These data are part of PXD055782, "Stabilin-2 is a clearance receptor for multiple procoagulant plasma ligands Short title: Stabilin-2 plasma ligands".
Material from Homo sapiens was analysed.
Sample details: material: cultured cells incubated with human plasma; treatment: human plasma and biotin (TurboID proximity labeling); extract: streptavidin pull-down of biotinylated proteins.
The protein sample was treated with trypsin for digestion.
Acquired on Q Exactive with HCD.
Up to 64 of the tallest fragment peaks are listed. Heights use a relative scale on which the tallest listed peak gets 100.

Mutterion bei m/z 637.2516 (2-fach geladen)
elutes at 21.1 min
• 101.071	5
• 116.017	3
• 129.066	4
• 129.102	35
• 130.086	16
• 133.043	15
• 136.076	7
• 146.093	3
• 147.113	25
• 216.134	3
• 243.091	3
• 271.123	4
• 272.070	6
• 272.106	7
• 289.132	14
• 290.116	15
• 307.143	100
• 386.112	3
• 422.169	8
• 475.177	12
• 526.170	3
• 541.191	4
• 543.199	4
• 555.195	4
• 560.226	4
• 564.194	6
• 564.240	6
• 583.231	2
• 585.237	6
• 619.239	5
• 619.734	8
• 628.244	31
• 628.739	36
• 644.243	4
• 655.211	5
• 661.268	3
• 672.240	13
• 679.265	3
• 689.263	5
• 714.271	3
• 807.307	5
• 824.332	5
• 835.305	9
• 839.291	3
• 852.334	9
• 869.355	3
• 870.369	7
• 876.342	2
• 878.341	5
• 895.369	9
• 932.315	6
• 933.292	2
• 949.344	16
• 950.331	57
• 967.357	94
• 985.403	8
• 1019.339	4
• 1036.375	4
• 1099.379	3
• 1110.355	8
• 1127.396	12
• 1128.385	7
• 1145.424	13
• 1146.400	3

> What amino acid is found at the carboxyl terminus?
It is lysine (K).

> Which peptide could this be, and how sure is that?
#1 QC(cam)DREYDC(cam)K (prob. 99%)

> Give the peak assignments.
101.071: a(1); 129.102: y(1)-H2O; 130.086: y(1)-NH3; 133.043: immonium C(cam); 136.076: immonium Y; 147.113: y(1); 272.070: b(2)-NH3; 272.106: b(4)-NH3++; 289.132: y(2)-H2O; 290.116: y(2)-NH3; 307.143: y(2); 386.112: b(3)-H2O; 422.169: y(3); 475.177: b(7)-H2O++; 543.199: b(4)-NH3; 555.195: b(8)-H2O++; 560.226: b(4); 564.194: b(8)++; 564.240: DREY internal; 585.237: y(4); 628.244: prec-H2O++; 628.739: prec-NH3++; 661.268: a(5); 672.240: b(5)-NH3; 689.263: b(5); 714.271: y(5); 824.332: a(6); 835.305: b(6)-NH3; 852.334: b(6); 870.369: y(6); 949.344: b(7)-H2O; 950.331: b(7)-NH3; 967.357: b(7); 985.403: y(7); 1110.355: b(8)-NH3; 1127.396: b(8); 1145.424: y(8)

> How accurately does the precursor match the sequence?
Calculated m/z: 637.2504; error: +1.8 ppm.

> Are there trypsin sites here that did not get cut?
n = 1; after R4.

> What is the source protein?
Low-density lipoprotein receptor (LDLR, P01130), residues 254 to 262.